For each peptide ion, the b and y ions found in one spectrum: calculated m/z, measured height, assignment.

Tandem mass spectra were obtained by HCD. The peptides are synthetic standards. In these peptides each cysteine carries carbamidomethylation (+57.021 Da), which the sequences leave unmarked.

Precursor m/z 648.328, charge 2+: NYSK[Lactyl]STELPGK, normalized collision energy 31
147.113 110 y(1)
204.134 152 y(2)
278.114 280 b(2)
301.187 999 y(3)
365.146 23 b(3)
377.174 2 b(6)²⁺
414.271 180 y(4)
466.258 62 y(8)²⁺
509.774 11 y(9)²⁺
543.314 21 y(5)
565.262 31 b(4)
644.361 67 y(6)
652.294 30 b(5)
731.393 218 y(7)
882.384 2 b(7)
931.509 115 y(8)
995.468 16 b(8)
1018.542 412 y(9)

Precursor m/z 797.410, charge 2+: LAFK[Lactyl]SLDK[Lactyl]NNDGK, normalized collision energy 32
147.113 243 y(1)
185.128 355 b(2)
204.134 251 y(2)
319.161 100 y(3)
332.197 54 b(3)
374.185 42 y(6)²⁺
433.204 172 y(4)
532.313 64 b(4)
547.247 169 y(5)
619.345 54 b(5)
631.815 163 y(10)²⁺
695.846 14 b(11)²⁺
705.349 145 y(11)²⁺
724.357 8 b(12)²⁺
747.363 245 y(6)
862.390 242 y(7)
975.474 160 y(8)
1062.506 999 y(9)
1262.622 235 y(10)
1409.691 53 y(11)
1480.728 8 y(12)

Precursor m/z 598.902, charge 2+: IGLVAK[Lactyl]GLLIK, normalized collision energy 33
147.113 221 y(1)
171.113 303 b(2)
260.197 110 y(2)
284.197 532 b(3)
373.281 155 y(3)
383.265 33 b(4)
407.773 46 y(7)²⁺
454.302 36 b(5)
457.308 47 y(8)²⁺
486.365 27 y(4)
543.386 292 y(5)
654.419 106 b(6)
711.440 73 b(7)
743.503 272 y(6)
814.540 999 y(7)
824.524 68 b(8)
913.608 550 y(8)
937.608 47 b(9)
1026.692 116 y(9)
1083.714 511 y(10)

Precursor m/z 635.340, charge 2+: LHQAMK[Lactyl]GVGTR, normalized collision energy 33
175.119 138 y(1)
251.150 860 b(2)
333.188 52 y(3)
379.209 206 b(3)
450.246 52 b(4)
489.278 157 y(5)
578.798 446 y(10)²⁺
689.394 128 y(6)
820.435 194 y(7)
891.472 476 y(8)
1019.530 999 y(9)

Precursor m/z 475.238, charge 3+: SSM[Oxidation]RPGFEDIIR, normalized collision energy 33
175.071 246 b(2)
175.119 682 y(1)
201.147 11 y(3)²⁺
239.608 54 b(4)²⁺
288.203 439 y(2)
316.645 32 b(6)²⁺
390.179 47 b(7)²⁺
401.287 880 y(3)
425.227 40 y(7)²⁺
454.700 17 b(8)²⁺
473.753 153 y(8)²⁺
478.208 106 b(4)
512.214 13 b(9)²⁺
516.314 999 y(4)
551.804 438 y(9)²⁺
625.322 614 y(10)²⁺
632.282 191 b(6)
645.357 593 y(5)
668.838 318 y(11)²⁺
779.350 108 b(7)
792.425 132 y(6)
849.446 238 y(7)
946.499 540 y(8)
1023.420 50 b(9)

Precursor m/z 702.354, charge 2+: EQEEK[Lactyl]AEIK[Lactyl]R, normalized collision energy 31
175.119 793 y(1)
258.108 408 b(2)
375.235 324 y(2)
387.151 143 b(3)
488.319 359 y(3)
615.298 88 b(9)²⁺
617.362 689 y(4)
688.399 999 y(5)
716.310 12 b(5)
787.347 26 b(6)
888.515 486 y(6)
1017.557 324 y(7)
1146.600 461 y(8)

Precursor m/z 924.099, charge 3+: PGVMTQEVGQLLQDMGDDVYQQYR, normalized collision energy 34
155.081 227 b(2)
175.119 999 y(1)
254.150 287 b(3)
338.182 256 y(2)
385.190 210 b(4)
466.241 474 y(3)
594.299 332 y(4)
614.297 186 b(6)
743.339 524 b(7)
757.363 726 y(5)
842.408 402 b(8)
856.431 343 y(6)
899.429 189 b(9)
971.458 337 y(7)
1027.488 618 b(10)
1086.485 349 y(8)
1140.572 368 b(11)
1143.506 968 y(9)
1274.547 380 y(10)
1389.574 569 y(11)
1517.633 372 y(12)

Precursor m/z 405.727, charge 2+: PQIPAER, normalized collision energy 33
175.119 999 y(1)
226.119 499 b(2)
304.162 56 y(2)
472.251 631 y(4)
585.336 205 y(5)
713.394 138 y(6)

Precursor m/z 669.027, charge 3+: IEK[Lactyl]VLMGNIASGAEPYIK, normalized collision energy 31
147.113 999 y(1)
243.134 705 b(2)
260.197 295 y(2)
423.260 142 y(3)
432.727 58 y(8)²⁺
443.250 411 b(3)
520.313 977 y(4)
535.799 173 b(9)²⁺
542.318 623 b(4)
649.356 132 y(5)
655.403 577 b(5)
720.393 138 y(6)
743.385 187 b(14)²⁺
777.414 492 y(7)
781.916 19 y(15)²⁺
786.443 238 b(6)
843.464 202 b(7)
864.446 940 y(8)
935.483 489 y(9)
946.495 69 y(17)²⁺
957.507 227 b(8)
1048.567 11 y(10)
1350.672 20 y(13)

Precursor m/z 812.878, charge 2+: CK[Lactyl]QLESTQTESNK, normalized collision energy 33
147.113 213 y(1)
261.156 172 y(2)
348.188 487 y(3)
409.689 34 b(6)²⁺
477.230 190 y(4)
578.278 468 y(5)
706.337 321 y(6)
807.384 319 y(7)
894.416 790 y(8)
1023.459 999 y(9)
1136.543 960 y(10)
1264.602 662 y(11)